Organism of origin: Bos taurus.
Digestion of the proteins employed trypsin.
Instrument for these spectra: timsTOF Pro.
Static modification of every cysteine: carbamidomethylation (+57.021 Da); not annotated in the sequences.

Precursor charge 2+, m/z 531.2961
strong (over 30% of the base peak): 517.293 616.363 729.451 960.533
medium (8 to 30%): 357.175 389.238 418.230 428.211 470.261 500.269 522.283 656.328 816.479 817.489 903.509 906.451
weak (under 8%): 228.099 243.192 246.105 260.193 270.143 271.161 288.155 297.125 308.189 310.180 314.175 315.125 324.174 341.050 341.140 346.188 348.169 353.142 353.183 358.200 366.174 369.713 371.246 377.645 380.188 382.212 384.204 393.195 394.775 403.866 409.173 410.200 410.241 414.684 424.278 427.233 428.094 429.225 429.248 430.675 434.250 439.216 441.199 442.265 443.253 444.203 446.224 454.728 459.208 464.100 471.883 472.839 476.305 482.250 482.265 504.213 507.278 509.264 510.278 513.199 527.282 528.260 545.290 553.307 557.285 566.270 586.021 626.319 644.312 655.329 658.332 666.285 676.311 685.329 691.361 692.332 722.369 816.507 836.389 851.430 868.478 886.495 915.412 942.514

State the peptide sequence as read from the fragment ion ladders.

At charge 2+, a precursor m/z of 531.2961 gives a neutral mass of 1060.578 Da.

y series read C-terminus first; origin at water plus a proton (19.018):
y2 260.193: +241.175 = a gap consistent with K + L/I
y3 389.238: +129.045 = E
y4 517.293: +128.055 = Q
y5 616.363: +99.070 = V
y6 729.451: +113.088 = L/I
y7 816.479: +87.028 = S
y8 903.509: +87.030 = S
y9 960.533: +57.024 = G
MH+ exceeds the last y ion by 101.05, corresponding to T

With a proton (1.007) as the starting point, the b ladder from the N-terminus reads:
b? 246.105: +245.098 = a gap consistent with M + N
b? 446.224: +200.119 = a gap consistent with L/I + S, or T + V
b? 545.290: +99.066 = V

Partial sequence: TGSSLVQE{241.175}. Each L may be isoleucine.

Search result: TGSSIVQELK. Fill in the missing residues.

- LK: calculated 241.179, observed 241.175
Peptide mass: 1060.576 Da (calculated).

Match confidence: near certain, 99%
Peak annotations:
260.193	y2 +LK
389.238	y3 +E
517.293	y4 +Q
616.363	y5 +V
729.451	y6 +I
816.479	y7 +S
903.509	y8 +S
960.533	y9 +G
246.105	b3 +TGS
446.224	b5 +SI
545.290	b6 +V
500.269	y4-17
886.495	y8-17
443.253	y8-18^2
942.514	y9-18
228.099	b3-18
315.125	b4-18
428.211	b5-18
527.282	b6-18
655.329	b7-18
656.328	b7-17
418.230	a5
522.283	prec-18^2
270.143	internal-SSI-18
288.155	internal-SSI
357.175	internal-VQE
470.261	internal-IVQE
817.489	y7+i